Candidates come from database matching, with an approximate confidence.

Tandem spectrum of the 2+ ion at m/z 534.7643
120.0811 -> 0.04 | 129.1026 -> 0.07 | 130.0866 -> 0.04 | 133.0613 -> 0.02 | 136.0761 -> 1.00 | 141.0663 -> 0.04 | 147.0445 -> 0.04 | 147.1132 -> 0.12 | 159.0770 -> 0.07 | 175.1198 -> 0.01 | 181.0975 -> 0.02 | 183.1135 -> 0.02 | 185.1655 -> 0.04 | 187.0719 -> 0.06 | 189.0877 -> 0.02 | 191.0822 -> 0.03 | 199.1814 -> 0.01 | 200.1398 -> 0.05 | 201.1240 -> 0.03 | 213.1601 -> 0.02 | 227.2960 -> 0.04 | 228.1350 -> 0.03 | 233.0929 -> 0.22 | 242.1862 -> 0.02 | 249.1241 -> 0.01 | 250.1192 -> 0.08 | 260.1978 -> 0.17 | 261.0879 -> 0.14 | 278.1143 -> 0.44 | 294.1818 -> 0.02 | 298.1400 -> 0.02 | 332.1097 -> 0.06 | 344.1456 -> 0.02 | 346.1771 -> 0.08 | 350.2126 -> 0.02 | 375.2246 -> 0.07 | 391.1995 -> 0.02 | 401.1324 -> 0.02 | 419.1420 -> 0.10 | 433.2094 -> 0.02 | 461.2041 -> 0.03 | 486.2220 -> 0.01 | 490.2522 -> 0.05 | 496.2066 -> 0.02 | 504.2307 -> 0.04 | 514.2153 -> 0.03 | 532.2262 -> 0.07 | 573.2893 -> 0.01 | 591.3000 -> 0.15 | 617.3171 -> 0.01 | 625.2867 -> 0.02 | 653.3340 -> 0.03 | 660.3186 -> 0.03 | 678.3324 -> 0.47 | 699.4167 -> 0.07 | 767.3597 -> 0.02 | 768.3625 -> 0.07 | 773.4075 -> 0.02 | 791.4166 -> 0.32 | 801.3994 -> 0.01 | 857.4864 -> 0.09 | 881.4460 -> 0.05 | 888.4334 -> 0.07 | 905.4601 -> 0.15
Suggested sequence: YNISTDDLK - 0.99
Modifications: none
Bond coverage: 8 of 8
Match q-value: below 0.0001
Stretches of unproven order: none
Peak assignments: 129.1026: y1-18, 130.0866: y1-17, 136.0761: Y immonium, 147.1132: y1, 183.1135: internal-IS-18, 189.0877: internal-ST, 200.1398: internal-NI-28, 201.1240: internal-IS, 228.1350: internal-NI, 242.1862: y2-18, 250.1192: a2, 260.1978: y2, 261.0879: b2-17, 278.1143: b2, 332.1097: internal-TDD, 344.1456: internal-DDL, 375.2246: y3, 391.1995: b3, 419.1420: internal-STDD, 461.2041: b4-17, 490.2522: y4, 573.2893: y5-18, 591.3000: y5, 660.3186: y6-18, 678.3324: y6, 773.4075: y7-18, 791.4166: y7, 888.4334: y8-17, 905.4601: y8

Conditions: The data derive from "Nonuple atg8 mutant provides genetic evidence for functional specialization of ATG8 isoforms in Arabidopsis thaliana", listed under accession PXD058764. The specimen is from Arabidopsis thaliana. The sample: strain: Col-0; material: seedlings, 7-day-old; extract: streptavidin pull-down of biotinylated proteins, on-bead trypsin digest. For digestion, trypsin was used. Spectra from Orbitrap Exploris 480, fragmentation method HCD.